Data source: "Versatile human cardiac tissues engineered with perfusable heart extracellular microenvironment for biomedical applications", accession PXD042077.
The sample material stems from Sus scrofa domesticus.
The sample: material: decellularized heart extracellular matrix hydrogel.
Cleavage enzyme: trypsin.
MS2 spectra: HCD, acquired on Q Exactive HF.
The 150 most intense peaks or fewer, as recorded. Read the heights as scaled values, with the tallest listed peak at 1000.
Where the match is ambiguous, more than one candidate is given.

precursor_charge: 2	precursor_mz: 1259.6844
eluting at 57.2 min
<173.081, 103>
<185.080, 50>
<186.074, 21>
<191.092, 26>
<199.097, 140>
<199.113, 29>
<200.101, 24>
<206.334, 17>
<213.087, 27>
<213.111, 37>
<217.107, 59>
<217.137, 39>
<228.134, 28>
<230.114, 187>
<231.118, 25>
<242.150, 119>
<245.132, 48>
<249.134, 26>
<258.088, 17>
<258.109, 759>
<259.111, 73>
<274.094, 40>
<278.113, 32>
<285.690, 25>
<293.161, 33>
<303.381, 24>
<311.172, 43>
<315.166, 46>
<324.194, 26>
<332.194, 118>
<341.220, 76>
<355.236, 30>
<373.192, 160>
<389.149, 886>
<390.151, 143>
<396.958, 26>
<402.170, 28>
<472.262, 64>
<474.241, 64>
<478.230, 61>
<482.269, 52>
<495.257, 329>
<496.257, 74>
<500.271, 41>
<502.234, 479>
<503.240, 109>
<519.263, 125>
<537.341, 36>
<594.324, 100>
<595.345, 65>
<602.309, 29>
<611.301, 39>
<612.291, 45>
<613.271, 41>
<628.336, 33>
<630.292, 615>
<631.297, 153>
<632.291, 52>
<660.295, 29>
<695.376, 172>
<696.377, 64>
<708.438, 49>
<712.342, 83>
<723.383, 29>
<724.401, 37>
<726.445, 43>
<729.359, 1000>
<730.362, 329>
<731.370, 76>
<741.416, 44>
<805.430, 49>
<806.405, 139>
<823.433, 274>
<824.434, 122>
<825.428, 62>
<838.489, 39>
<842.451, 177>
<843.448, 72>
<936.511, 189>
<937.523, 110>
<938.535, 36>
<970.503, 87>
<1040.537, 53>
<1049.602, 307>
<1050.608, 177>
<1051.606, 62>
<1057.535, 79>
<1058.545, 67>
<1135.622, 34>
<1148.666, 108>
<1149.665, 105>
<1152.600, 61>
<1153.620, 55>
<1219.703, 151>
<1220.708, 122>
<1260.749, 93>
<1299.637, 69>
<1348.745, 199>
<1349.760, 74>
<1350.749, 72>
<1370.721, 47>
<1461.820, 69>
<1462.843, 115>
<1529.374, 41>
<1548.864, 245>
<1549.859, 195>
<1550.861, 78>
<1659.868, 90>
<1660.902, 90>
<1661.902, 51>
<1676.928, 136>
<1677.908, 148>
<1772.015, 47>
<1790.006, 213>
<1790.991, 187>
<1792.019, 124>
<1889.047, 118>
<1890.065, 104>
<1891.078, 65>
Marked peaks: y3 (332.194), y4 (495.257), y5 (594.324), y6 (695.376), y7 (823.433), y8 (936.511), y9 (1049.602), y10 (1148.666), y11 (1219.703), y12 (1348.745), y13 (1461.820), y14 (1548.864), y15 (1676.928), y16 (1790.006), b2 (258.109), b3 (389.149), b4 (502.234), b5 (630.292), b6 (729.359), b7 (842.451), b8 (970.503), b9 (1057.535), y3-NH3 (315.166), y4-NH3 (478.230), y7-H2O (805.430), y7-NH3 (806.405), y16-H2O (1772.015), b5-NH3 (613.271), b6-NH3 (712.342), b10-H2O (1152.600), b15-H2O (1677.908), a2 (230.114), a4 (474.241), int. ML-CO (217.137), int. QV (228.134), int. LQ (242.150), int. ML (245.132), int. YN (278.113), int. LQV (341.220), int. LIQ (355.236), int. MLQ (373.192), int. MLQV (472.262), a2 13C (231.118), b2 13C (259.111), b3 13C (390.151), y4 13C (496.257), b4 13C (503.240), b5 13C (631.297), y6 13C (696.377), b6 13C (730.362), b6 13C2 (731.370), y7 13C (824.434), b7 13C (843.448), y8 13C (937.523), y9 13C (1050.608), y9 13C2 (1051.606), b9 13C (1058.545), y10 13C (1149.665), y11 13C (1220.708), y12 13C (1349.760), y14 13C (1549.859), y14 13C2 (1550.861)
Best hit: (cam)-AEMLQVLQSLEAVLIQTVYNAK (prob. 0.75)
Observed mass: 2517.354 Da